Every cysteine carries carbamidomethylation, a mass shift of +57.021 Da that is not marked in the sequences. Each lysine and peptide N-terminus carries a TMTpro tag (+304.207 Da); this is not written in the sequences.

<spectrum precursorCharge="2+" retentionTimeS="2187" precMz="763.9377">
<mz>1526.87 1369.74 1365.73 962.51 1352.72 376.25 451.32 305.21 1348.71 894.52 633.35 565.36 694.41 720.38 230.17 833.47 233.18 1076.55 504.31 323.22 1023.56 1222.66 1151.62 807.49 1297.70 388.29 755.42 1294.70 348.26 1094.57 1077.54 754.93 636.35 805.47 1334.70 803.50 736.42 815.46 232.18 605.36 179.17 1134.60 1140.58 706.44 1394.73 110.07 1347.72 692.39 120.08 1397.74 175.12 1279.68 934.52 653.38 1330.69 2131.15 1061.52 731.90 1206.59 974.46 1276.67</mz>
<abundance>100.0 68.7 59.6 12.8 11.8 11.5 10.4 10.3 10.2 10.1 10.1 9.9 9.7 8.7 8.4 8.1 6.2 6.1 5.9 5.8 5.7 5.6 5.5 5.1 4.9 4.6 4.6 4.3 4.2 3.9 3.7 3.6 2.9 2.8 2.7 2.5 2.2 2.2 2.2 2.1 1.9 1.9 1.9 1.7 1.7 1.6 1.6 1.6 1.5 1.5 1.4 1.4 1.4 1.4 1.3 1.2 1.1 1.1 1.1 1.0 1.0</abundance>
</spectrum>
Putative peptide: AQESLENK
Match probability: 0.99
Mass error: +0.7 ppm | Backbone bonds with an ion: 7 of 7
Peak identities: y(1) +K at 451.32, y(2) +N at 565.36, y(3) +E at 694.41, y(4) +L at 807.49, y(5) +S at 894.52, y(6) +E at 1023.56, y(7) +Q at 1151.62, b(1) +A at 376.25, b(2) +Q at 504.31, b(3) +E at 633.35, b(4) +S at 720.38, b(5) +L at 833.47, b(6) +E at 962.51, b(7) +N at 1076.55, y(7)-NH3 at 1134.60, b(5)-H2O at 815.46, a(1) at 348.26, a(3) at 605.36, a(4) at 692.39, a(5) at 805.47, a(6) at 934.52, parent-H2O^2 at 754.93, parent-NH3^2 at 755.42, parent at 1526.87, tag ion at 305.21

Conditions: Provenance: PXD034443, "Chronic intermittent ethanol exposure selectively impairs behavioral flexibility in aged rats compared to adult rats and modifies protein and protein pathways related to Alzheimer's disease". The sample comes from Rattus norvegicus. Experimental condition: material: hippocampus; time: aged (70 weeks old at start); tmt mix: ethanol gavage and water gavage rats; fraction: 19. Digested with trypsin. The data come from Q Exactive HF.